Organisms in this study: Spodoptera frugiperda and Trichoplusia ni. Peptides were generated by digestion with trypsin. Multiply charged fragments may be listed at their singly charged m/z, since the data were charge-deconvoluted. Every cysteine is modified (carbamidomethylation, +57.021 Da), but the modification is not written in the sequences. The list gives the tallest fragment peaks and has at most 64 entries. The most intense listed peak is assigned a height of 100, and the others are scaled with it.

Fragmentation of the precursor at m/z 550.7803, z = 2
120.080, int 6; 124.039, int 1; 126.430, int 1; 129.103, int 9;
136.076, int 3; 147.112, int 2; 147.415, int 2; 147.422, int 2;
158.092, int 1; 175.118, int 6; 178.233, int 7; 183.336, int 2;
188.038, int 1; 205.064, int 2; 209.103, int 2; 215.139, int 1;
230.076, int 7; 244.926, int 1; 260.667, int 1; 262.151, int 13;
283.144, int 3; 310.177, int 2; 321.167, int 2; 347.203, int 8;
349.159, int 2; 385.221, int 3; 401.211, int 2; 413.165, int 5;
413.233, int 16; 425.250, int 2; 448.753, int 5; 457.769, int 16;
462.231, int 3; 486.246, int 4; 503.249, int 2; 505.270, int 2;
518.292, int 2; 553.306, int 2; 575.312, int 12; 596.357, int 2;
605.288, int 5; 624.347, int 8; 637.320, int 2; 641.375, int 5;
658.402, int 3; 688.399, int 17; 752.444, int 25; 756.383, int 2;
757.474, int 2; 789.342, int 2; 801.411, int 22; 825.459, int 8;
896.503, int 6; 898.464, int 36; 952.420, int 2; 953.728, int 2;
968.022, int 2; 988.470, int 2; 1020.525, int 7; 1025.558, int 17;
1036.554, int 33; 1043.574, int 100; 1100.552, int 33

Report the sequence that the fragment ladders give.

A precursor at m/z 550.7803 with charge 2+ means a neutral mass of 1099.546 Da.

Series: y; read from: C-terminus; start: water plus a proton (19.018):
y1 175.118: +156.100 = R
y3 347.203: +172.085 = a gap consistent with A + T
y4 462.231: +115.028 = D
y5 575.312: +113.081 = L/I
y6 688.399: +113.087 = L/I
y7 825.459: +137.060 = H
y8 896.503: +71.044 = A
Mass difference, last y ion to MH+: 204.05 = a gap consistent with G + M(+15.99)

The b series goes from the N-terminus, and its starting value is a proton (1.007):
b2 205.064: +204.057 = a gap consistent with G + M(+15.99)
b4 413.165: +208.101 = a gap consistent with A + H

Sequence with mass gaps: [204.057]AHLLD[172.085]R. Read L as L or I.

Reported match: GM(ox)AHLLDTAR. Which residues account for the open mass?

- GM(ox): calculated 204.057, observed 204.057
- TA: calculated 172.085, observed 172.085
The peptide's calculated mass is 1099.544 Da.

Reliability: confident
Fragment annotation: [(175.118, "y_1 +R"), (347.203, "y_3 +TA"), (462.231, "y_4 +D"), (575.312, "y_5 +L"), (688.399, "y_6 +L"), (825.459, "y_7 +H"), (413.233, "y_7++"), (896.503, "y_8 +A"), (448.753, "y_8++"), (205.064, "b_2 +GM(ox)"), (413.165, "b_4 +AH"), (158.092, "y_1-NH3"), (1100.552, "p")]